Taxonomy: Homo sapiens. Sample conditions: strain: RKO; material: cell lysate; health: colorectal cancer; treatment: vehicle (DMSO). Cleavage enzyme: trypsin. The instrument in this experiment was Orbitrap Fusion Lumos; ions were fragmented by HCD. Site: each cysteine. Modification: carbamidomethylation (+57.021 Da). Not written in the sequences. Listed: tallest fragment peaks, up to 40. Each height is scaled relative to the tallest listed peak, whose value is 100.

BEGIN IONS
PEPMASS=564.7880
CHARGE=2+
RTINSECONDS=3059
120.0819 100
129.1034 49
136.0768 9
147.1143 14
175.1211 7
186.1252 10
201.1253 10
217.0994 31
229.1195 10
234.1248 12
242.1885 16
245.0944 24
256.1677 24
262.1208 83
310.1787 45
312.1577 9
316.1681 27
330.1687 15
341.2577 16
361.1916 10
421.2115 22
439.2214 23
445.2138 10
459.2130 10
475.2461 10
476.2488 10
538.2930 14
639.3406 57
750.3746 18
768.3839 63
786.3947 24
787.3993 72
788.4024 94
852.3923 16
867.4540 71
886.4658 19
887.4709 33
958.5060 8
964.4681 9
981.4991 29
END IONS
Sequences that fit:
* FNVETVEYK (firm)
Mods: none | Calculated monoisotopic mass: 1127.5499 Da | Precursor error: +10.2 ppm | Matched intensity: 62% | Backbone bonds with an ion: 8 of 8 | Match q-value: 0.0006 | Observed mass: 1127.561 Da
Explained peaks: 120.0819 F immonium; 129.1034 y1-H2O; 136.0768 Y immonium; 147.1143 y1; 201.1253 TV internal; 229.1195 VE internal; 234.1248 a2; 245.0944 b2-NH3; 262.1208 b2; 310.1787 y2; 312.1577 VET-H2O internal; 330.1687 VET internal; 361.1916 b3; 421.2115 y3-H2O; 439.2214 y3; 459.2130 ETVE internal; 538.2930 y4; 639.3406 y5; 750.3746 y6-H2O; 768.3839 y6; 867.4540 y7; 964.4681 y8-NH3; 981.4991 y8